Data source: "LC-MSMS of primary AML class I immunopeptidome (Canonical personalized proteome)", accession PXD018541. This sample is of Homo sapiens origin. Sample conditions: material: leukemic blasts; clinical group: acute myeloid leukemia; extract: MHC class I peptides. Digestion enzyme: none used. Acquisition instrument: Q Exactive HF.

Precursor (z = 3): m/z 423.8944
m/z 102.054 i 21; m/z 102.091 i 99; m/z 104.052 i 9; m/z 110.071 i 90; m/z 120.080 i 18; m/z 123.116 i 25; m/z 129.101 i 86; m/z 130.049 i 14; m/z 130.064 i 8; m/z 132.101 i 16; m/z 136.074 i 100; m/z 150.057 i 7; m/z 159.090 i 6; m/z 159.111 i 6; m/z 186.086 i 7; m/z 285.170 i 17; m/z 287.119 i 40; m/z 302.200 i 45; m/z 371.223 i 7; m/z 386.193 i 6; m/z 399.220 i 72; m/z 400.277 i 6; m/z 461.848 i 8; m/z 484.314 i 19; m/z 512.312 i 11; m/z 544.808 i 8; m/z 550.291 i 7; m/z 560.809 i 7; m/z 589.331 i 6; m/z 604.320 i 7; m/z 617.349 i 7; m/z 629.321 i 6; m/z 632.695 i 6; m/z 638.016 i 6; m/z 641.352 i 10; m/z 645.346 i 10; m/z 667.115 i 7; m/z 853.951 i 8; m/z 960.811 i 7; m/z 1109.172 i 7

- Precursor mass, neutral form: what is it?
  It comes to 1268.661 Da, via (m/z − 1.00728) × 3.

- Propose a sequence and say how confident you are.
  RQNIEDKVHM (prob. 99%)

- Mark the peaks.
  imm. H = 110.071 | b3+ = 399.220 | y2+ = 287.119 | imm. E = 102.054 | a4+ = 484.314 | b2+ = 285.170 | b4+ = 512.312 | b5+ = 641.352 | imm. M = 104.052 | y1+ = 150.057 | a3+ = 371.223 | b9++ = 560.809 | y3+ = 386.193 | y5+ = 629.321